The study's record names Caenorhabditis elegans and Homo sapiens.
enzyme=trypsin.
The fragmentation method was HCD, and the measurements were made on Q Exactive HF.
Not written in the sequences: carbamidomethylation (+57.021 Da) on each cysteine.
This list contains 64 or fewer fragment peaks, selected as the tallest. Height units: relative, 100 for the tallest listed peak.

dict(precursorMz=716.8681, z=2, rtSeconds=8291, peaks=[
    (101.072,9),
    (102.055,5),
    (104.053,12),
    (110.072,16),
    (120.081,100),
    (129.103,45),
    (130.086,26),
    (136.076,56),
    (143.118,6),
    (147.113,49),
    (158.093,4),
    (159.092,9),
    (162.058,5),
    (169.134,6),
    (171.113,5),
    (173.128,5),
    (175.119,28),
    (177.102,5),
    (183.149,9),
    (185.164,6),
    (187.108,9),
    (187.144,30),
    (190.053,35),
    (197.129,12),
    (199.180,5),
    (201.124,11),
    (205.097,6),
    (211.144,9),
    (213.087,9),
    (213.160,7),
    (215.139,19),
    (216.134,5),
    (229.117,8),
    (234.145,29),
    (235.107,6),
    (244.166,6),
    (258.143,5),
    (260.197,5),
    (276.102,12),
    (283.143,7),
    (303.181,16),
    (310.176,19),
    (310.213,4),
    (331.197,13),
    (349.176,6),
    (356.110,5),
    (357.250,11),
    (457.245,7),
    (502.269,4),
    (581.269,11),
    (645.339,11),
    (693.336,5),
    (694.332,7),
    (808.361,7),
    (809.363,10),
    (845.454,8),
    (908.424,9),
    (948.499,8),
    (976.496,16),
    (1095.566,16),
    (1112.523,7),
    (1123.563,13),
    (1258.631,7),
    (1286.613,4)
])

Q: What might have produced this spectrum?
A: YRLPDISMFYK
Estimated confidence: 0.99

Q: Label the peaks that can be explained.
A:
imm M: 104.053
imm F: 120.081
y(1)-18: 129.103
y(1)-17: 130.086
imm Y: 136.076
y(1): 147.113
y(2): 310.176
y(3): 457.245
b(5): 645.339
b(7): 845.454
a(8): 948.499
b(8): 976.496
y(9)-18: 1095.566
b(9): 1123.563
a(10): 1258.631
b(10): 1286.613

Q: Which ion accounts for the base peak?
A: m/z 120.081: imm F, the immonium ion of phenylalanine.

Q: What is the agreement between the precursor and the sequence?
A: The error is -0.3 ppm relative to the theoretical m/z of 716.8683.

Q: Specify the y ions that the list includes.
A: y1, y2 and y3.

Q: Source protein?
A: NADH dehydrogenase [ubiquinone] 1 alpha subcomplex subunit 10, mitochondrial (nuo-4, Q21233, Caenorhabditis elegans), residues 129 to 139.